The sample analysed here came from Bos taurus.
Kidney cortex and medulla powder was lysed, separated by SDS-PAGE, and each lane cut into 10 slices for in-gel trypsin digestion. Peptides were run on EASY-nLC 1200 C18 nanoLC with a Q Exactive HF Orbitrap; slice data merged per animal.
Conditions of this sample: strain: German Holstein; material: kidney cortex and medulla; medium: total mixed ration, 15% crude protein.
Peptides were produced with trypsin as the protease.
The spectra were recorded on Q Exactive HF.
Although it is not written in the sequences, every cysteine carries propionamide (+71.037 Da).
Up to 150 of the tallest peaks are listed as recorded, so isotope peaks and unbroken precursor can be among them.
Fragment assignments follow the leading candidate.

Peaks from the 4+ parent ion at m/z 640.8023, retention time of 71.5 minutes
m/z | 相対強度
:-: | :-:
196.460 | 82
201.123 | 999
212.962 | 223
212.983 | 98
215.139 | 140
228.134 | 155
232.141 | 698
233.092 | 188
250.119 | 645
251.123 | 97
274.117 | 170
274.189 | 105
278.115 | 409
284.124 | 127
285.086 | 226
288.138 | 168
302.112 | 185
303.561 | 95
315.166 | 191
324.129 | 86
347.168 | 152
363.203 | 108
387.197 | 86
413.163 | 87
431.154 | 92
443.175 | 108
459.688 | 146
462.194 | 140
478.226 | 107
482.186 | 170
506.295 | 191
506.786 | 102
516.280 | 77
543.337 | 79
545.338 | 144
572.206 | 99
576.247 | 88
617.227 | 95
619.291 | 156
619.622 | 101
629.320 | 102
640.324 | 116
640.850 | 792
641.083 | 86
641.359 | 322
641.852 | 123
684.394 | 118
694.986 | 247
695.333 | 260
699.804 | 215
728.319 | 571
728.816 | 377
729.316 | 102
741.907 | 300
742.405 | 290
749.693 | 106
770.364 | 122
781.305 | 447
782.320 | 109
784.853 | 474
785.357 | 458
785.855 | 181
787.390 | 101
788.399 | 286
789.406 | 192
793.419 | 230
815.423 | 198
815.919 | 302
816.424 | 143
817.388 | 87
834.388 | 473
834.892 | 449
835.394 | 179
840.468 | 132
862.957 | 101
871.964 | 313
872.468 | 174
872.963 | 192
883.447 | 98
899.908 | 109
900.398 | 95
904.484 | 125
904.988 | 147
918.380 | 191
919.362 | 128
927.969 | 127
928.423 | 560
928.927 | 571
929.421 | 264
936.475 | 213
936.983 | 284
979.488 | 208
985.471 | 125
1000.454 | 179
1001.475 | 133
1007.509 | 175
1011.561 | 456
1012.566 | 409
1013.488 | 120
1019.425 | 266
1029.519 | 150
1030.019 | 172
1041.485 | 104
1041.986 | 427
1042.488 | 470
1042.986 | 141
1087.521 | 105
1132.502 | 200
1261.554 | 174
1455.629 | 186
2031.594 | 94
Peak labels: 201.123 -> b2; 232.141 -> y2; 250.119 -> int NY-CO; 728.319 -> y13²⁺; 928.927 -> y17²⁺ 13C; 928.423 -> y17²⁺; 784.853 -> y14²⁺; 834.388 -> y15²⁺; 1042.488 -> y20²⁺ 13C; 785.357 -> y14²⁺ 13C; 834.892 -> y15²⁺ 13C; 781.305 -> y7; 1041.986 -> y20²⁺; 278.115 -> int NY; 728.816 -> y13²⁺ 13C; 1019.425 -> y9; 929.421 -> y17²⁺ 13C2; 694.986 -> y20³⁺; 699.804 -> y12²⁺; 1132.502 -> y10; 918.380 -> y8; 315.166 -> b3; 1455.629 -> y13; 785.855 -> y14²⁺ 13C2; 835.394 -> y15²⁺ 13C2; 1261.554 -> y11; 288.138 -> int GMV; 619.291 -> y17³⁺; 228.134 -> int LN; 347.168 -> y3; 459.688 -> y8²⁺; 1042.986 -> y20²⁺ 13C2; 215.139 -> int IT; 462.194 -> y4; 1013.488 -> y19²⁺; 899.908 -> y16²⁺; 478.226 -> b4; 1041.485 -> b20-NH3²⁺; 729.316 -> y13²⁺ 13C2; 619.622 -> y17³⁺ 13C; 251.123 -> int NY-CO 13C; 324.129 -> int GHE
Leading candidate: SLNYGGIGMVIGHEITHGFDDN(deam)GR [99%]
Mods: deamidation on N22; Calculated mass: 2559.1812 Da; Backbone bonds with an ion: 18 of 23; From protein: Neprilysin (MME, E1BPL8); Residues: 572-595; Neutral mass: 2559.180 Da; Order taken from the database: S1-L2, G6-I7, G18-D20, G23-R24